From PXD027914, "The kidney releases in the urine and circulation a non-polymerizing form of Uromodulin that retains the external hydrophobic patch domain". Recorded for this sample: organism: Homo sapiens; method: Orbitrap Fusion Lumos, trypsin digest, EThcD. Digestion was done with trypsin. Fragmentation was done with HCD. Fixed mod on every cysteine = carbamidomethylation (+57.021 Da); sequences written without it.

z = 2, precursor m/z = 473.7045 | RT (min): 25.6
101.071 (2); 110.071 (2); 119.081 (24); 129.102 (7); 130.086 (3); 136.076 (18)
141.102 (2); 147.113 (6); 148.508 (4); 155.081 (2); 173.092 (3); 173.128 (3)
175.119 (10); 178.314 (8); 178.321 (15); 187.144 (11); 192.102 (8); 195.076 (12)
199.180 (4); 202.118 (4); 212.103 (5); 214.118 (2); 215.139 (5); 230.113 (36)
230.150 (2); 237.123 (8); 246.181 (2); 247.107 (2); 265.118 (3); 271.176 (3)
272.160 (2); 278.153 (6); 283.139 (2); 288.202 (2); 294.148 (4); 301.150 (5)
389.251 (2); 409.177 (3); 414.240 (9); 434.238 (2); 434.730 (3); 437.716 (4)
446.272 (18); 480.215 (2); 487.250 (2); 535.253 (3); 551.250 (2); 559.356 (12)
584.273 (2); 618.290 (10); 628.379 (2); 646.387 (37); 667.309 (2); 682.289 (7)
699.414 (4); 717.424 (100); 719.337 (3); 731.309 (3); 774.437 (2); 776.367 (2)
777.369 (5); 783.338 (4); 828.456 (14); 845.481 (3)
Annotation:
147.113 → y1+
294.148 → y2+
409.177 → y3+
480.215 → y4+
551.250 → y5+
682.289 → y6+
783.338 → y7+
265.118 → b2+
129.102 → y1-H2O+
130.086 → y1-NH3+
230.150 → y2-CH4SO+
487.250 → y5-CH4SO+
618.290 → y6-CH4SO+
719.337 → y7-CH4SO+
247.107 → b2-H2O+
237.123 → a2+
136.076 → imm. Y
Assignment: YTMAADM[+15.9949]K, high
Mods: oxidation on M7
Calculated mass: 945.3936 Da
Explained intensity: 17%
Backbone bonds with an ion: 7 of 7
Precursor neutral mass: 945.394 Da
Order not shown by the fragments: none